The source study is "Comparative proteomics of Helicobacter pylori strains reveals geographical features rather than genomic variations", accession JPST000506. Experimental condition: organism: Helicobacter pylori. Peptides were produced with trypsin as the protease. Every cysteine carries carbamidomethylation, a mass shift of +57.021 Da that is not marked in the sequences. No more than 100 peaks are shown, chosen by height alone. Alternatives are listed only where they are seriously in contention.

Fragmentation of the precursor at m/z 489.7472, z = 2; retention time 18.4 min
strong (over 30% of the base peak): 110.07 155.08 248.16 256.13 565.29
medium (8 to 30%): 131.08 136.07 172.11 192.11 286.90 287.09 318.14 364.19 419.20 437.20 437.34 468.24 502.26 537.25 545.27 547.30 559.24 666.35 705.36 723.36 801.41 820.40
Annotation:
248.16	y2
468.24	y4
565.29	y5
666.35	y6
723.36	y7
256.13	b3
705.36	y7-18
131.08	a2
155.08	PG internal
318.14	PGY internal
136.07	Imm-Y
Proposed peptides:
- GTPGTPGYTK: 0.99
Mods: none; Formula: C43H67N11O15; Monoisotopic mass: 977.4818 Da; Error: -2.0 ppm; Share of listed intensity explained: 63%; Bonds covered: 5 of 9; Measured neutral mass: 977.480 Da; Specificity: one end was not made by the enzyme; Residues the ladder does not order: G1-P3, G7-Y8, T9-K10